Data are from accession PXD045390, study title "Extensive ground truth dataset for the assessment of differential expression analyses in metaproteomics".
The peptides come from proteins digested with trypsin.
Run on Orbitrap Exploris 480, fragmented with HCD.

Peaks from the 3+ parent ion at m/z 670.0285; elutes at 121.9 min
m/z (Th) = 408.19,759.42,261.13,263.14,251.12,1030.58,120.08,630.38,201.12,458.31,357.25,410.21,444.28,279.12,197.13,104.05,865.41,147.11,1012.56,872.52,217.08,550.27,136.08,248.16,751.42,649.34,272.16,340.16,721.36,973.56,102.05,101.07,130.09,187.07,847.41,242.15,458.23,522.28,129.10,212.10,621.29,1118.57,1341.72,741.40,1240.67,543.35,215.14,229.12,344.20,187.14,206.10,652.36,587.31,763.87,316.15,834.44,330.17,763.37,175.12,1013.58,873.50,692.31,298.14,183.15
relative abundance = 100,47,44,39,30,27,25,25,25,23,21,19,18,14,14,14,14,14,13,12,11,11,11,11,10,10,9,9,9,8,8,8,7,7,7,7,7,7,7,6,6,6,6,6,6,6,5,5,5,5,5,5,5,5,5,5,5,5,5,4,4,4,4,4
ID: MFTGIVTDIGTIESVSPLK (prob. 99%)
Modified residues: none | Molecular formula: C90H150N20O29S | Mass error: +1.9 ppm | Explained intensity: 52% | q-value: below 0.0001 | Residues the ladder does not order: M1-F2, T3-I5, T7-D8, P17-L18
Identified fragments: 102.05 -> imm. E, 104.05 -> imm. M, 120.08 -> imm. F, 129.10 -> y1-H2O+, 130.09 -> y1-NH3+, 147.11 -> y1+, 187.14 -> int. TI-CO, 197.13 -> int. TI-H2O, 201.12 -> int. VT, 215.14 -> int. TI, 217.08 -> int. TD, 229.12 -> int. DI, 251.12 -> a2+, 272.16 -> int. TGI, 279.12 -> b2+, 330.17 -> int. TDI, 357.25 -> y3+, 444.28 -> y4+, 522.28 -> a5+, 543.35 -> y5+, 550.27 -> b5+, 630.38 -> y6+, 649.34 -> b6+, 759.42 -> y7+, 865.41 -> b8+, 872.52 -> y8+, 973.56 -> y9+, 1012.56 -> y10-H2O+, 1030.58 -> y10+, 1240.67 -> y12-H2O+, 1341.72 -> y13-H2O+